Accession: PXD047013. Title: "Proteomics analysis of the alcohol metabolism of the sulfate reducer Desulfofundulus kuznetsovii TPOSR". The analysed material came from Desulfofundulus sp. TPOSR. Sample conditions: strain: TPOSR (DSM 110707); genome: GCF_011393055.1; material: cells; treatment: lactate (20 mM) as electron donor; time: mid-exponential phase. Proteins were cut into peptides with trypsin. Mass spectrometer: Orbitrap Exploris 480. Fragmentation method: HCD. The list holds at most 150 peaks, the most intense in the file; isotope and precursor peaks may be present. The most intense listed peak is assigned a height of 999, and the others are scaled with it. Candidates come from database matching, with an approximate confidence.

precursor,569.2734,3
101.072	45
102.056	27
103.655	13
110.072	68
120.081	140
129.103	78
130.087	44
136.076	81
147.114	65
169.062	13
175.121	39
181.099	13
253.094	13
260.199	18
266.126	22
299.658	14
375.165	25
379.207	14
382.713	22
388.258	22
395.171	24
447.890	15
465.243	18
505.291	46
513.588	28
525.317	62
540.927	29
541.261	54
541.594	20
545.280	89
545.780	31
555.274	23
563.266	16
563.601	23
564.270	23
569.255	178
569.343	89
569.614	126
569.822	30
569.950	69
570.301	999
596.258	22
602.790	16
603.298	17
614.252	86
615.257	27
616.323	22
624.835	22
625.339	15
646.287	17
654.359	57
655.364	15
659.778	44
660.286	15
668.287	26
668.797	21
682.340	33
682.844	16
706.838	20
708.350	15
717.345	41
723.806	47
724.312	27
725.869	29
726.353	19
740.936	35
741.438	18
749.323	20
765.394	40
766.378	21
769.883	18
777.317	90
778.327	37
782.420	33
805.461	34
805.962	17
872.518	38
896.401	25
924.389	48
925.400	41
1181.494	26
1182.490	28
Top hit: [-18.0106]-EGSSDRYFQEHQLK
Confidence in the match: 0.70
Competing matches: something else 0.30
Precursor neutral mass: 1704.798 Da
Ion assignments: 101.072: Imm-Q; 102.056: Imm-E; 110.072: Imm-H; 120.081: Imm-F; 129.103: y(1)-H2O; 130.087: y(1)-NH3; 136.076: Imm-Y; 147.114: y(1); 169.062: b(2); 260.199: y(2); 266.126: int. HQ; 382.713: y(6)-H2O++; 388.258: y(3); 395.171: int. QEH; 465.243: y(7)++; 525.317: y(4); 563.266: prec-H2O+++; 563.601: prec-NH3+++; 614.252: b(6); 615.257: b(6) isotope; 616.323: y(9)-NH3++; 624.835: y(9)++; 625.339: y(9)++ isotope; 654.359: y(5); 655.364: y(5) isotope; 659.778: b(11)++; 660.286: b(11)++ isotope; 682.340: y(10)++; 682.844: y(10)++ isotope; 717.345: y(11)-NH3++; 723.806: b(12)++; 724.312: b(12)++ isotope; 725.869: y(11)++; 749.323: a(7); 765.394: y(6)-NH3; 777.317: b(7); 778.327: b(7) isotope; 782.420: y(6); 924.389: b(8); 925.400: b(8) isotope; 1181.494: b(10); 1182.490: b(10) isotope